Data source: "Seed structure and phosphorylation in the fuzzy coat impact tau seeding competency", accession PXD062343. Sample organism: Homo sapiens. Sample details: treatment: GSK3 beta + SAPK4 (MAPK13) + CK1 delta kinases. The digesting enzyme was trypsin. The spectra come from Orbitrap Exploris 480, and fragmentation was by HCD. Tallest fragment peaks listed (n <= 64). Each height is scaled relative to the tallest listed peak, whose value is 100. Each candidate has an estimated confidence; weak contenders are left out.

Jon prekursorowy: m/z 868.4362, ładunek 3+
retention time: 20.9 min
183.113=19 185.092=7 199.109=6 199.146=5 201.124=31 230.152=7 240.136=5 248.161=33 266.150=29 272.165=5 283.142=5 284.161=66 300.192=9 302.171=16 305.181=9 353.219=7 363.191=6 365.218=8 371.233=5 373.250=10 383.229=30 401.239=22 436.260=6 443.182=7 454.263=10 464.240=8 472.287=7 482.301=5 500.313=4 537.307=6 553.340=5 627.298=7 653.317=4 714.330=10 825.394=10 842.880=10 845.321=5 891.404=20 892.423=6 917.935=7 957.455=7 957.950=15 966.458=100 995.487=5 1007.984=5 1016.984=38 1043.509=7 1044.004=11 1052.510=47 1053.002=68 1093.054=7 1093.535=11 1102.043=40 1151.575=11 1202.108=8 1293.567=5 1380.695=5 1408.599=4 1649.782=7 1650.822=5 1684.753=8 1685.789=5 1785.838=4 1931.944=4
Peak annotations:
mz,ion
248.161,y2 +TK
363.191,y3 +D
464.240,y4 +T
627.298,y5 +Y
714.330,y6 +S
1380.695,y11
1649.782,y14 +GPD
825.394,y14²⁺
917.935,y16²⁺ +GQ
1931.944,y17 +P
966.458,y17²⁺
1016.984,y18²⁺ +T
1052.510,y19²⁺ +A
1102.043,y20²⁺ +V
1151.575,y21²⁺ +V
1202.108,y22²⁺ +T
201.124,b2 +VT
302.171,b3 +T
401.239,b4 +V
500.313,b5 +V
230.152,y2-H2O
957.455,y17-H2O²⁺
957.950,y17-NH3²⁺
1007.984,y18-H2O²⁺
1043.509,y19-H2O²⁺
1044.004,y19-NH3²⁺
1093.535,y20-NH3²⁺
183.113,b2-H2O
284.161,b3-H2O
383.229,b4-H2O
482.301,b5-H2O
553.340,b6-H2O
199.109,internal TP
199.146,internal VV
283.142,internal PGQ
300.192,internal TVV
371.233,internal TVVA
1053.002,y19²⁺ iso1
Ranked matches:
* VTTVVATPGQGPDRPQE[+57.0215]VSYTDTK [low, 40%]
* VTTVVATPGQGPD[+57.0215]RPQEVSYTDTK [very low, 30%]
* none of these [very low, 30%]
Observed mass: 2602.287 Da